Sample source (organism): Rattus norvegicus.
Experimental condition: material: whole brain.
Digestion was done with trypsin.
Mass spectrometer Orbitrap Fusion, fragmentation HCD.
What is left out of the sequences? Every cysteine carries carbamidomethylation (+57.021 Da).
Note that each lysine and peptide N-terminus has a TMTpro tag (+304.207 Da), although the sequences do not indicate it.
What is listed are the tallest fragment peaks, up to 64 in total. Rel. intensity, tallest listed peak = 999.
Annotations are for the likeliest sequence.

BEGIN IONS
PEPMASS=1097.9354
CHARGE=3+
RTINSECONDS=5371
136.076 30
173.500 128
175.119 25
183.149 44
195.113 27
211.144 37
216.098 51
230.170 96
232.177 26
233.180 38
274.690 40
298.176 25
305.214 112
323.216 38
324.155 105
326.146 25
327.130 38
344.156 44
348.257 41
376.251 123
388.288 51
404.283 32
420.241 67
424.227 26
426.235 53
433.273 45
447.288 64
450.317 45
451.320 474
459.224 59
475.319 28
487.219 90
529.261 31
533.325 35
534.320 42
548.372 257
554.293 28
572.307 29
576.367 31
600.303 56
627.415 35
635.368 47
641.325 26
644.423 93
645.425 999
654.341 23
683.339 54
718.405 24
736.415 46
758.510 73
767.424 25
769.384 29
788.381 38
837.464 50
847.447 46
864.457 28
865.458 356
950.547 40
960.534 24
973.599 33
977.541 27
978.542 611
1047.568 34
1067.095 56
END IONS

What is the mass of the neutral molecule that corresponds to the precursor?
The m/z less the proton mass (1.00728), all multiplied by 3, is 3290.784 Da.

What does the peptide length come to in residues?
Residues: 25.

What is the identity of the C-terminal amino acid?
K = lysine.

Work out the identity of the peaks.
451.320: y1
548.372: y2
274.690: y2++
645.425: y3
323.216: y3++
758.510: y4
973.599: y6
376.251: b1
447.288: b2
534.320: b3
635.368: b4
736.415: b5
865.458: b6
978.542: b7
627.415: y3-H2O
718.405: b5-H2O
847.447: b6-H2O
960.534: b7-H2O
348.257: a1
837.464: a6
950.547: a7
183.149: int(LP-CO)
195.113: int(PP)
211.144: int(LP)
216.098: int(SQ)
298.176: int(SPL)
324.155: int(PPE)
326.146: int(SQQ-H2O)
344.156: int(SQQ)
426.235: int(PLSQ)
487.219: int(PPEY)
554.293: int(PLSQQ)
600.303: int(PPEYL)
641.325: int(PLSQQS)
136.076: immonium Y
305.214: tag ion

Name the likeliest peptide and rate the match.
- AASTTELPPEYLTSPLSQQSQLPPK, probability 0.99

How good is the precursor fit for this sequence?
Calculated m/z: 1097.9371; error: -1.6 ppm.

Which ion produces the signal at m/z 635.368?
m/z 635.368 = b4; the first 4 residues (AAST), charge 1+.

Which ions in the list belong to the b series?
b1, b2, b3, b4, b5, b6 and b7.